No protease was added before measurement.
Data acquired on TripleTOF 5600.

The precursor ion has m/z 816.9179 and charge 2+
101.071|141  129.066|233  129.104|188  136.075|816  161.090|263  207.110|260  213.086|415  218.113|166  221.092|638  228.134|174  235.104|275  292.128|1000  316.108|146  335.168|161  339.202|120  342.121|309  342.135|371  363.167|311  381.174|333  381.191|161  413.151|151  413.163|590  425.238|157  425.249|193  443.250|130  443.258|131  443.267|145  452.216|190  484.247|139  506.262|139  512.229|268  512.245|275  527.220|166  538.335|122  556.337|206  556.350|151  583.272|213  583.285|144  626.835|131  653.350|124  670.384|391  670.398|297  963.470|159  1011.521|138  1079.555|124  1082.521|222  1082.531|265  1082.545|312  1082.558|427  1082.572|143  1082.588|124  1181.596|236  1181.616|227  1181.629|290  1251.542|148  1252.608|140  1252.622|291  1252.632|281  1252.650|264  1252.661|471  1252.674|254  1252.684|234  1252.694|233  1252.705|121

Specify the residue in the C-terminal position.
That is alanine (A).

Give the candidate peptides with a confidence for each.
- LNKSINPDEAVAYGAA (confident)

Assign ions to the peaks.
Y immonium = 136.075, y2 = 161.090, y3 = 218.113, b2 = 228.134, int AYG = 292.128, int DEA = 316.108, b3-NH3 = 339.202, int PDE = 342.135, y4-H2O = 363.167, y4 = 381.174, int PDEA = 413.163, b4-H2O = 425.249, b4 = 443.258, y5 = 452.216, b9^2+ = 506.262, int PDEAV = 512.229, b5-H2O = 538.335, b5 = 556.350, int PDEAVA = 583.272, b12^2+ = 626.835, b6-NH3 = 653.350, b6 = 670.384, y10 = 963.470, b9 = 1011.521, b10 = 1082.545, b11 = 1181.616, b12 = 1252.650